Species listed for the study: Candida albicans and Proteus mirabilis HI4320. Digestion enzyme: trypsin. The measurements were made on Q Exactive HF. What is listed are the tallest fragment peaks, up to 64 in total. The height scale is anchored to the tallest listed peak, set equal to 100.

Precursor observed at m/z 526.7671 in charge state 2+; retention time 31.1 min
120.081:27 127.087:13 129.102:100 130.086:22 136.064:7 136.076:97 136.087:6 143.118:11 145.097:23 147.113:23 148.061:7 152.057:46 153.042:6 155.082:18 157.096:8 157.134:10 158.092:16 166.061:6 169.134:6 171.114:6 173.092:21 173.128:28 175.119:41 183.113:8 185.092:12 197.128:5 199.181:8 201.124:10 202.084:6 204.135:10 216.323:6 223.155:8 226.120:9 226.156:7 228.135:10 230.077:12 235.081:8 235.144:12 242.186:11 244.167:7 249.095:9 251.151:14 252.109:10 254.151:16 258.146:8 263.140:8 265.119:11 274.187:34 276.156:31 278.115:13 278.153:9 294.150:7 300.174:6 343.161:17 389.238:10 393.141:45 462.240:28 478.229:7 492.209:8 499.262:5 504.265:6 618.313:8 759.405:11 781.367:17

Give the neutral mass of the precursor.
Mass (neutral) 1051.520 Da, computed as (m/z − 1.00728) × 2.

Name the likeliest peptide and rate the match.
ATVYNDLKE (prob. 0.99)

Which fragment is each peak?
immonium Y at 136.076; internal YND at 393.141; y2 at 276.156; a2 at 145.097; b2 at 173.092; b2-18 at 155.082; internal NDL at 343.161; y6 at 781.367; b3-18 at 254.151; y3 at 389.238; y2-18 at 258.146; internal VYND at 492.209; y5 at 618.313; y1 at 148.061; a3 at 244.167; internal TVYN at 478.229; y4 at 504.265

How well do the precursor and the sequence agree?
The expected m/z is 526.7666, making the error +1.0 ppm.